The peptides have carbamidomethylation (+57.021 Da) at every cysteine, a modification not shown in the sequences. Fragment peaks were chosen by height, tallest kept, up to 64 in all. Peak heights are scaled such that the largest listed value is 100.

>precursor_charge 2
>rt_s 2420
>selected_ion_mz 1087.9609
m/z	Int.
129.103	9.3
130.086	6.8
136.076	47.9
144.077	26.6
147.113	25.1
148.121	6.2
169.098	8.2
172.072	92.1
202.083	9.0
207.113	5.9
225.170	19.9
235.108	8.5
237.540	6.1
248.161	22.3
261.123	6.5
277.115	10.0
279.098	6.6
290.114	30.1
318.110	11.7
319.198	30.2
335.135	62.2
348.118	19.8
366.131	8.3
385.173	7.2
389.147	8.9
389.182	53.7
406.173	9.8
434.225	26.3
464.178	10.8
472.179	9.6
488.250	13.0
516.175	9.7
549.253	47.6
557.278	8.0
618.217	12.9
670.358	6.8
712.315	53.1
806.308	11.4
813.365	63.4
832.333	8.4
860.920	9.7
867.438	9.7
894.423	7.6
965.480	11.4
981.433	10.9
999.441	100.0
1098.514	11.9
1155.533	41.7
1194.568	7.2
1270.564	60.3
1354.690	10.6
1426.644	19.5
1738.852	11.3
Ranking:
1. [Carbamyl]-QYANDNGVDGVWTYDDATK (85%)
Modifications: carbamylation on the N-terminus
Molecular formula: C93H131N25O36
Calculated monoisotopic mass: 2173.9189 Da
Mass error: -5.3 ppm
Explained intensity: 73%
Protein: Immunoglobulin G-binding protein G (spg, P06654)
Position in protein: 328-346
Observed mass: 2173.907 Da
Order taken from the database: N4-N6
Fragment ions: 129.103 (y1-H2O), 130.086 (y1-NH3), 136.076 (Imm-Y), 144.077 (a1), 147.113 (y1), 172.072 (b1), 207.113 (internal-YA-CO), 235.108 (internal-YA), 248.161 (y2), 279.098 (internal-YD), 318.110 (b2-NH3), 319.198 (y3), 335.135 (b2), 389.147 (b3-NH3), 406.173 (b3), 434.225 (y4), 464.178 (internal-YAND), 549.253 (y5), 618.217 (b5-NH3), 712.315 (y6), 806.308 (b7), 813.365 (y7), 981.433 (y8-H2O), 999.441 (y8), 1098.514 (y9), 1155.533 (y10), 1270.564 (y11), 1426.644 (y13)

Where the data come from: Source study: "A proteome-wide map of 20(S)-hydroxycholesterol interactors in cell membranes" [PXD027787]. The sample comes from Mus musculus. Experimental condition: strain: NIH3T3; material: cell lysate; extract: biotinylated 20(S)-hydroxycholesterol probe pulldown. Proteins were digested with trypsin. Precursor fragmentation: HCD.